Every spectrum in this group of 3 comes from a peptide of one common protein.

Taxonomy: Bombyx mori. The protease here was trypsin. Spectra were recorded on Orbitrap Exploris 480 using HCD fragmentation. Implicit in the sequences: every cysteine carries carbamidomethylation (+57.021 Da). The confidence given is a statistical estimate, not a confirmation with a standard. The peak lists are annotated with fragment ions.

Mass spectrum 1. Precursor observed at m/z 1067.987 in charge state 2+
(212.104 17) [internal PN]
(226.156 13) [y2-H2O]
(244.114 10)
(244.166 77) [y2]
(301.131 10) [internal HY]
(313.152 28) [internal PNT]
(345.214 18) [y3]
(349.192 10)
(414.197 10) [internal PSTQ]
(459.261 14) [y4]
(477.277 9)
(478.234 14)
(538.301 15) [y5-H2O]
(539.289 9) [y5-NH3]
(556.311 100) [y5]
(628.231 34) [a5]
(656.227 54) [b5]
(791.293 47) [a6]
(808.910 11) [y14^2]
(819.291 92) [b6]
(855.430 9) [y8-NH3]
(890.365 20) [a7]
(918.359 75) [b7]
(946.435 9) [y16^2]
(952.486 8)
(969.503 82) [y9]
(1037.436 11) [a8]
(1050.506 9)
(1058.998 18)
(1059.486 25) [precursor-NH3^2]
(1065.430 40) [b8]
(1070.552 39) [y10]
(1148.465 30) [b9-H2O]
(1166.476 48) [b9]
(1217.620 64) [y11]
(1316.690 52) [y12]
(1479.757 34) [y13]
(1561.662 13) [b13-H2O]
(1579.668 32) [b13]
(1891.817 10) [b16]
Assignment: GWCDHYVFTPSTQPNTPK
Reliability: near certain, 99%

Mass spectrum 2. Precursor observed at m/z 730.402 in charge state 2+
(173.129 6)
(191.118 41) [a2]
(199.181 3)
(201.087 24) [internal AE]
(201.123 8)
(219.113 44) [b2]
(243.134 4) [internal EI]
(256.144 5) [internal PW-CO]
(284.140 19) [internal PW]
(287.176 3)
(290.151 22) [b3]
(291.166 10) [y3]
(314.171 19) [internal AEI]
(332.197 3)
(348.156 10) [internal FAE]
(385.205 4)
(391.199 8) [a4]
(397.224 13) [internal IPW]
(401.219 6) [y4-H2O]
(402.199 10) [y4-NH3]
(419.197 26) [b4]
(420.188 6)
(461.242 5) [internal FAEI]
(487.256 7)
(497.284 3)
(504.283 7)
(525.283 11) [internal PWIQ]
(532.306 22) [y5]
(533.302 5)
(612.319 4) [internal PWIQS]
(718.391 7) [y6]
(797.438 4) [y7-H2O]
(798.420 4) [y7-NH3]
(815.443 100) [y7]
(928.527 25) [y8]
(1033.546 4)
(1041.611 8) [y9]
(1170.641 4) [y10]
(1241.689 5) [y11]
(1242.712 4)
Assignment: AFAEIIPWIQSGK
Reliability: near certain, 99%

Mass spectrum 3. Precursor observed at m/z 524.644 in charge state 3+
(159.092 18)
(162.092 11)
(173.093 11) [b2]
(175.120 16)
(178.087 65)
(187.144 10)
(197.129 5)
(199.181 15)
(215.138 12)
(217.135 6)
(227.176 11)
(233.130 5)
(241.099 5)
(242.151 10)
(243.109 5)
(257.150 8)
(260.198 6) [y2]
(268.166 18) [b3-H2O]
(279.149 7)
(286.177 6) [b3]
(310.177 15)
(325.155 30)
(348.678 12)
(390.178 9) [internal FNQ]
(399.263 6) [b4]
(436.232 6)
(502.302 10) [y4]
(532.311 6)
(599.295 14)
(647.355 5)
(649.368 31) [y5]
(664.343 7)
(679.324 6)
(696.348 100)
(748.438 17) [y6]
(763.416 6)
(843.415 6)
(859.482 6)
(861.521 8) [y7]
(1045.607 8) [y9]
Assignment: ATILQPSLVFNQIK
Reliability: near certain, 99%

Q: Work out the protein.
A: Prostaglandin reductase 1 (778466, Q1HPR4).

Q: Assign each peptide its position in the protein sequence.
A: GWCDHYVFTPSTQPNTPK (90-107), ATILQPSLVFNQIK (261-274), AFAEIIPWIQSGK (289-301).

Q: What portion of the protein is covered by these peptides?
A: The covered part amounts to 45 of 335 residues (13%).